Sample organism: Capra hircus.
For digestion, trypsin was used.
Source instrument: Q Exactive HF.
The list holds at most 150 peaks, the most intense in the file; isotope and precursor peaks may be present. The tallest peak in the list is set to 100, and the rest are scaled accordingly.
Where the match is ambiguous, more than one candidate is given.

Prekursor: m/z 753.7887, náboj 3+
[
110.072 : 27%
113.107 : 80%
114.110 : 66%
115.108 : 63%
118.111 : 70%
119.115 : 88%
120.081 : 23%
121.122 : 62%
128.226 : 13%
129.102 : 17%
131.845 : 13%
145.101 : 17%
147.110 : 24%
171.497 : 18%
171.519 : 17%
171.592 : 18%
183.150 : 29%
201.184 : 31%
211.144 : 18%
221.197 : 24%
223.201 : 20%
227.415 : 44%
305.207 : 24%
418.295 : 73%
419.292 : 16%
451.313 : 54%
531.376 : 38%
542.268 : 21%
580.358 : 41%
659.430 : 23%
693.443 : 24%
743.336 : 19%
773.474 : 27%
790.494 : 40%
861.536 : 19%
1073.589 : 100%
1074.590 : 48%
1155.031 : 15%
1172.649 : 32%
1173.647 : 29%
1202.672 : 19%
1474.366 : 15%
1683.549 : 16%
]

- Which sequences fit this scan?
  [iTRAQ8plex]-LIQNANDVLIAPLEK[iTRAQ8plex] (confident)

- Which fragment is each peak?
  113.107 reporter ion, 114.110 reporter ion, 115.108 reporter ion, 118.111 reporter ion, 119.115 reporter ion, 121.122 reporter ion, 183.150 PL-CO internal, 211.144 PL internal, 418.295 b1, 451.313 y1, 531.376 b2, 580.358 y2, 659.430 b3, 693.443 y3, 773.474 b4, 790.494 y4, 861.536 y5, 1073.589 b7, 1074.590 b7 isotope, 1172.649 b8, 1173.647 b8 isotope

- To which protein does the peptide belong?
  Rho GTPase-activating protein 42 (ARHGAP42, A0A452FWK3), residues 104 to 118.